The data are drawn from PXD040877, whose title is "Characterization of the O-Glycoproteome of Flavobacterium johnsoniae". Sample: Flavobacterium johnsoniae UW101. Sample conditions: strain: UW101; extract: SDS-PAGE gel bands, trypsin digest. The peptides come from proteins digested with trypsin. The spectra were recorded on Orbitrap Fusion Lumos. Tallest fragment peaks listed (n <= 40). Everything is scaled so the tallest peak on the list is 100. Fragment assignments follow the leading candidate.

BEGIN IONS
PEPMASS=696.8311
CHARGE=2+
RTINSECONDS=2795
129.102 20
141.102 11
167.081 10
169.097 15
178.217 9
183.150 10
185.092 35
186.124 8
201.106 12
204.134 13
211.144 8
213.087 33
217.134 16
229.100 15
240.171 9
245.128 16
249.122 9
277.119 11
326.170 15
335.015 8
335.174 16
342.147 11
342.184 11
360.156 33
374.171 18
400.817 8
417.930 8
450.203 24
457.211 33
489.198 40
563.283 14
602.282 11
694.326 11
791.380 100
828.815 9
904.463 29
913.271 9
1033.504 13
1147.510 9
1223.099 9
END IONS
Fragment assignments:
* 129.102 = y1-18
* 183.150 = internal LP-28
* 185.092 = a2
* 186.124 = y2-18
* 201.106 = internal PM-28
* 204.134 = y2
* 211.144 = internal LP
* 213.087 = b2
* 217.134 = internal PF-28
* 229.100 = internal PM
* 245.128 = internal PF
* 249.122 = internal FE-28
* 277.119 = internal FE
* 335.174 = y3
* 342.147 = b3-18
* 342.184 = internal LPM
* 360.156 = b3
* 374.171 = internal PFE
* 450.203 = y4
* 457.211 = internal PMID
* 489.198 = b4
* 563.283 = y5
* 602.282 = b5
* 694.326 = y6
* 791.380 = y7
* 904.463 = y8
* 1033.504 = y9
Hits:
1) DPFELPMIDMGK	0.99
Modifications: none | Calculated monoisotopic mass: 1391.6465 Da | Precursor error: +0.8 ppm | Source protein: Uncharacterized protein (Fjoh_2068, A5FI74) | Protein's organism: Flavobacterium johnsoniae | Measured neutral mass: 1391.648 Da | Residues whose order the peaks leave open: D1-P2, G11-K12